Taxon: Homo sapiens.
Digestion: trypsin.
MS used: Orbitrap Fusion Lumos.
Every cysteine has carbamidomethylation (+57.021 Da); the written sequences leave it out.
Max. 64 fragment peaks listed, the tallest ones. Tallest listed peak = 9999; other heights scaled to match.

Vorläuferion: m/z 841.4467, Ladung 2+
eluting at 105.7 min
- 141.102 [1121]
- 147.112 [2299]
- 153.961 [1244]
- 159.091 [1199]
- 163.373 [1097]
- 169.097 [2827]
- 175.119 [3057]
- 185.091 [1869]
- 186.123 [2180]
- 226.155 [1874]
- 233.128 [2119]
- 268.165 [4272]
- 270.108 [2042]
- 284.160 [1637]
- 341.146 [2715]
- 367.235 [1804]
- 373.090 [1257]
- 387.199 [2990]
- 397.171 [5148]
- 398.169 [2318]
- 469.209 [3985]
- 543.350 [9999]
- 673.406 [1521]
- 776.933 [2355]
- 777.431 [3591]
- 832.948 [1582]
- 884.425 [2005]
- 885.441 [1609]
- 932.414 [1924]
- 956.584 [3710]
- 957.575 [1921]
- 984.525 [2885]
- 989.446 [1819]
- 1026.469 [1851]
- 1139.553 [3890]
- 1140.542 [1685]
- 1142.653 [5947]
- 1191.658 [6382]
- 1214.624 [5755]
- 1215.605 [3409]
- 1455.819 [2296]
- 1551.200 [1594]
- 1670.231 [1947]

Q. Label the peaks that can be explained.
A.
y5	543.350
y10	1142.653
b5	469.209
b11	1139.553
y9	956.584
b2	169.097
b4	341.146
internal PGDQ	398.169
y1	147.112
internal PGD	270.108
b10	1026.469
internal PSV	284.160
precursor-NH3²⁺	832.948
Imm-W	159.091
a2	141.102

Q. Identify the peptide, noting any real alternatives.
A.
- APGDQAWTQALPSVIK: confident, 99%

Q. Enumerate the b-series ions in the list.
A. b2, b4, b5, b10 and b11.

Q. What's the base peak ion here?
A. The identity of the m/z 543.350 peak is y5: the last 5 residues (PSVIK), charge 1+.